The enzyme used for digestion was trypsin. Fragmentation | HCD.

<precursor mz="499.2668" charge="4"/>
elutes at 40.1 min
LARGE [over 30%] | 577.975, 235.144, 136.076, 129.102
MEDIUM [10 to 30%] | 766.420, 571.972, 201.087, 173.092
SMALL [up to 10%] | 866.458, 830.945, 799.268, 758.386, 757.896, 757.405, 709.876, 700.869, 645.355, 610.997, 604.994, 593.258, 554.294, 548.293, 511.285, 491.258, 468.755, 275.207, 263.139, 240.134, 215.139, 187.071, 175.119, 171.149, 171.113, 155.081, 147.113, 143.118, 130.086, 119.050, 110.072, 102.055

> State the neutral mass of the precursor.
1993.038 Da, calculated as (m/z − 1.00728) × 4.

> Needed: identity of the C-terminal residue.
That is lysine (K).

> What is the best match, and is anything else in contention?
- YVAEIEKEKEENEKKK 99%

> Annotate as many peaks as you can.
| m/z | ion |
|---|---|
| 147.113 | y1 |
| 275.207 | y2 |
| 645.355 | y10^2+ |
| 709.876 | y11^2+ |
| 766.420 | y12^2+ |
| 511.285 | y12^3+ |
| 830.945 | y13^2+ |
| 554.294 | y13^3+ |
| 866.458 | y14^2+ |
| 577.975 | y14^3+ |
| 610.997 | y15^3+ |
| 263.139 | b2 |
| 129.102 | y1-18 |
| 130.086 | y1-17 |
| 700.869 | y11-18^2+ |
| 235.144 | a2 |
| 143.118 | internal VA-28 |
| 171.113 | internal VA |
| 173.092 | internal AE-28 |
| 201.087 | internal AE |
| 102.055 | immonium E |
| 136.076 | immonium Y |

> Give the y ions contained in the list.
y1, y2, y10, y11, y12, y13, y14 and y15.

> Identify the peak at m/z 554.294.
The peak at m/z 554.294 is the ion y13^3+, which here means the last 13 residues (EIEKEKEENEKKK), charge 3+.

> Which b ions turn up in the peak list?
b2.